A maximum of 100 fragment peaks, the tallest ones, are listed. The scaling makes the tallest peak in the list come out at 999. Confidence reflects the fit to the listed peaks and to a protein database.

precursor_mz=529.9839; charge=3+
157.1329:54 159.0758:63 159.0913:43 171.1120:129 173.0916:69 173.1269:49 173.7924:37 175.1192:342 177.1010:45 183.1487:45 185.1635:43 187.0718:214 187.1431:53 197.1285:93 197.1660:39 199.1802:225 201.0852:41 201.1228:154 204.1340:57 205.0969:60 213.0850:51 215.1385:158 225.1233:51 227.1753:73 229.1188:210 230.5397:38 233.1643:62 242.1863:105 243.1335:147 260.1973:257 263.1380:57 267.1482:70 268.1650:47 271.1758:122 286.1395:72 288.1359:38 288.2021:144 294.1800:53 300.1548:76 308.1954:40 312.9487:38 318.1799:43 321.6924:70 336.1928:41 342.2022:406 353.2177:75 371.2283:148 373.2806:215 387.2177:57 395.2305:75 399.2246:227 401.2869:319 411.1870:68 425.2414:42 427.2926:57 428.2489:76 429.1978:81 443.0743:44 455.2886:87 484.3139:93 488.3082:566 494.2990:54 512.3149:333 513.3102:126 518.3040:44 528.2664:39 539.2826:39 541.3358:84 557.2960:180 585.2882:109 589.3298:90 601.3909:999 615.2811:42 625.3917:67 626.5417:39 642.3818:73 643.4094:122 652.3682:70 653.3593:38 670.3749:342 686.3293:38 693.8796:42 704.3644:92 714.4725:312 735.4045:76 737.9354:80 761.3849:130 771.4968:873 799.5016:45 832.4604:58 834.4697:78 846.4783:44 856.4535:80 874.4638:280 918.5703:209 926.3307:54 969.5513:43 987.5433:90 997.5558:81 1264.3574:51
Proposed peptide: LKELGEFGLIDLIK (0.99)
Chemical formula: C75H126N16O21
Error: +1.0 ppm
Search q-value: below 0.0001
Source protein: Thiamine-monophosphate kinase (thiL, O67883)
Residues: 3-16
Marked peaks: int. GE-CO (159.0758); int. LG (171.1120); int. FG-CO (177.1010); int. GE (187.0718); y3(2+) (187.1431); int. LI-CO (199.1802); int. ID-CO (201.1228); int. FG (205.0969); int. EL-CO (215.1385); int. EL-H2O (225.1233); int. LI (227.1753); int. ID (229.1188); b2 (242.1863); int. EL (243.1335); y2 (260.1973); b5(2+) (271.1758); int. ELG (300.1548); int. FGL (318.1799); int. LID (342.2022); b3-H2O (353.2177); b3 (371.2283); y3 (373.2806); int. GLID (399.2246); int. KELG (428.2489); int. ELGE (429.1978); int. LIDL (455.2886); b4 (484.3139); y4 (488.3082); b5 (541.3358); y5 (601.3909); a6 (642.3818); b6-H2O (652.3682); b6-NH3 (653.3593); b6 (670.3749); y6 (714.4725); y13(2+) (737.9354); y7 (771.4968); b8-H2O (856.4535); b8 (874.4638); y8 (918.5703); b9-H2O (969.5513); b9 (987.5433)

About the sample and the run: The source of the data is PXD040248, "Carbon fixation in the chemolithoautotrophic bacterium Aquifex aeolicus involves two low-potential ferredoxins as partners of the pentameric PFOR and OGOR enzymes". Sample from Aquifex aeolicus. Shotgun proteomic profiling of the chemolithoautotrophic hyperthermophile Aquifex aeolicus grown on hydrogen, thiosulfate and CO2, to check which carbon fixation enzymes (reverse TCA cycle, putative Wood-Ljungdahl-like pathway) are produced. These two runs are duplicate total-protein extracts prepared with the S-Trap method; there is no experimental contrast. The sample: strain: VF5; material: cells; medium: SME mineral medium with thiosulfate under H2/CO2; time: late exponential phase; extract: total protein extract (5% SDS), S-Trap digestion. Digestion: trypsin. Instrument = Q Exactive; fragmentation = HCD.